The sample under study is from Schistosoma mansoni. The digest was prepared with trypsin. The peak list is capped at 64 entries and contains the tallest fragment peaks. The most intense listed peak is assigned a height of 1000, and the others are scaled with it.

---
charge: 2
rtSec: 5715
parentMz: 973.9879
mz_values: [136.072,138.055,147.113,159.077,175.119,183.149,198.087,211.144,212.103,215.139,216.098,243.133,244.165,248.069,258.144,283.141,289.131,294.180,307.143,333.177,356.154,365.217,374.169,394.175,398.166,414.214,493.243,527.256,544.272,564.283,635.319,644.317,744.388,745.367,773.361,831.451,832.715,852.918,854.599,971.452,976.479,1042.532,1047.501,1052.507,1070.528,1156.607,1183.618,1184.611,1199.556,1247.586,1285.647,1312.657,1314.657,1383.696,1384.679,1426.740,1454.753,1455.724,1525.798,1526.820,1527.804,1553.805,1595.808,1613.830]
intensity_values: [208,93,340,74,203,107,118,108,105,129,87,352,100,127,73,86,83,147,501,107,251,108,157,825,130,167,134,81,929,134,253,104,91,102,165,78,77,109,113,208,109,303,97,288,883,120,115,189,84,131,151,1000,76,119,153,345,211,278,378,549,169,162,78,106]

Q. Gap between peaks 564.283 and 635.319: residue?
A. Gap of 71.036 observed, consistent with residue mass 71.037 for alanine (A).

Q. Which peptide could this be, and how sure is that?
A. LEMNREPTVLEAAVSC[Carbamidomethyl]K
Match confidence: 0.99
Runners-up: -

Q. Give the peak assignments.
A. 147.113 is y1; 215.139 is a2; 243.133 is b2; 248.069 is int(SC[Carbamidomethyl]); 258.144 is int(AVS); 289.131 is y2-H2O; 307.143 is y2; 374.169 is b3; 394.175 is y3; 493.243 is y4; 527.256 is b9-NH3^2; 564.283 is y5; 635.319 is y6; 644.317 is b5; 745.367 is a6; 773.361 is b6; 852.918 is y15^2; 971.452 is b8; 1042.532 is a9; 1052.507 is b9-H2O; 1070.528 is b9; 1156.607 is y11-H2O; 1183.618 is b10; 1285.647 is y12-H2O; 1312.657 is b11; 1383.696 is b12; 1525.798 is a14; 1553.805 is b14

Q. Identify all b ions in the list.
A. b2, b3, b5, b6, b8, b9, b10, b11, b12 and b14.

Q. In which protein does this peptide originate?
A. proteasome endopeptidase complex (G4V926), residues 93 to 109.

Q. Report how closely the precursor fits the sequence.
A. A theoretical m/z of 973.9873 puts the error at +0.6 ppm.

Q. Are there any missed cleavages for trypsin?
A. Missed after R5; count 1.